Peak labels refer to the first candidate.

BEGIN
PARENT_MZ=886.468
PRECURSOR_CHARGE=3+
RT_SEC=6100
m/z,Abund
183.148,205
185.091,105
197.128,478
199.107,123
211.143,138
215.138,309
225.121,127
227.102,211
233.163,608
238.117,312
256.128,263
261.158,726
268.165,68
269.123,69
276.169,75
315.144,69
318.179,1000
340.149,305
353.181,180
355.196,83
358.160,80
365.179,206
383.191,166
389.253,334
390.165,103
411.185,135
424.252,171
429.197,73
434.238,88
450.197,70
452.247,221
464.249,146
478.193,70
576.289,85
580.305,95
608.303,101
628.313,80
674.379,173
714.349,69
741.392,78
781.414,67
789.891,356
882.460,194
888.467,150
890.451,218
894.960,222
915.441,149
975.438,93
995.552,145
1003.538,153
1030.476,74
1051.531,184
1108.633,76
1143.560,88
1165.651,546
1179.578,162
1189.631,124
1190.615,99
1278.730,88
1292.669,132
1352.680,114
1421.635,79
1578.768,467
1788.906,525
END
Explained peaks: no ion series assigned
Top hit: unknown
Part of the spectrum fits: EIDAMPVWQM(+15.99)YLVHFQDYDLDTTHQIC(+57.02)R, 4+, precursor 885.90. Ions: b3 at 358.160, b4 at 429.197, y4 at 576.289, y7 at 915.441, y8 at 1030.476, y9 at 1143.560

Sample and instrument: The specimen is from Nitrospira moscoviensis. The sample: run type: fraction series; strain: M-1; genome: NZ_CP011801.1; material: cells; medium: NOB mineral salts medium with nitrite; setting: membrane bioreactor, steady state; extract: soluble protein fraction, high pH reversed-phase fractionated; fraction: high pH fraction 7. The peptides come from proteins digested with trypsin. The measurements were made on Q Exactive.